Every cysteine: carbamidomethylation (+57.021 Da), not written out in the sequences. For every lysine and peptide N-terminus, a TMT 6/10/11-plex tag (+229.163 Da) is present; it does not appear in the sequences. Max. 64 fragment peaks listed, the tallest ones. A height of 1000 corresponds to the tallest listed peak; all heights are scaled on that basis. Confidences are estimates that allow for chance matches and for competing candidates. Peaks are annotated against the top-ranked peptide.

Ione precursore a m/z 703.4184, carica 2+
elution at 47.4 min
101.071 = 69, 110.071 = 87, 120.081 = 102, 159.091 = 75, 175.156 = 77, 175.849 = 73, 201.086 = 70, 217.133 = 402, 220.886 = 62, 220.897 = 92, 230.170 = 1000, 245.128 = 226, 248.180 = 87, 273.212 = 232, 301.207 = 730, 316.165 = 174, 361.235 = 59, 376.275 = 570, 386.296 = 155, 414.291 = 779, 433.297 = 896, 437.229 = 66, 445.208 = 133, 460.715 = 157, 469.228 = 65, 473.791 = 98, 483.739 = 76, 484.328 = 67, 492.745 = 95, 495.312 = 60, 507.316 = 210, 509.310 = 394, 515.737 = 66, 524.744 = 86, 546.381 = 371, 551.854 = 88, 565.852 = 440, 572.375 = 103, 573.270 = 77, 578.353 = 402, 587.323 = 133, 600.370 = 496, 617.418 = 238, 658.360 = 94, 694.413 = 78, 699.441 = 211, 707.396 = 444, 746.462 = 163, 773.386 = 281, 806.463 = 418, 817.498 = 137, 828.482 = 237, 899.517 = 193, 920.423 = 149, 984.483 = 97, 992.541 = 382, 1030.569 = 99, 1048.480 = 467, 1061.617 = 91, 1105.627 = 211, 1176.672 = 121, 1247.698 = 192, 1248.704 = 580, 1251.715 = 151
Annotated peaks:
- 230.170: whole tag
- 414.291: b2
- 301.207: b1
- 376.275: y1
- 600.370: b3
- 707.396: y4
- 806.463: y5
- 578.353: y3
- 992.541: y6
- 828.482: b5
- 273.212: a1
- 699.441: b4
- 1105.627: y7
- 507.316: y2
- 899.517: b6
- 386.296: a2
- 572.375: a3
- 694.413: parent-H2O++
- 159.091: immonium W
- 201.086: int EA
Best candidate: ALWVEAMK [confident]
PTMs: only the fixed ones; Calculated monoisotopic mass: 1404.8205 Da; Mass error: +1.3 ppm; Bond coverage: 7 of 7; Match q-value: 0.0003; From protein: C4-dicarboxylate ABC transporter (DQK91_02275, A0A6P1ZQB6); Protein positions: 300-307; Taxon: Oceanidesulfovibrio marinus; Measured neutral mass: 1404.822 Da

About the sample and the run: organism=Oceanidesulfovibrio marinus. The digestion used trypsin. Tandem mass spectra were obtained on Q Exactive Plus by means of HCD fragmentation.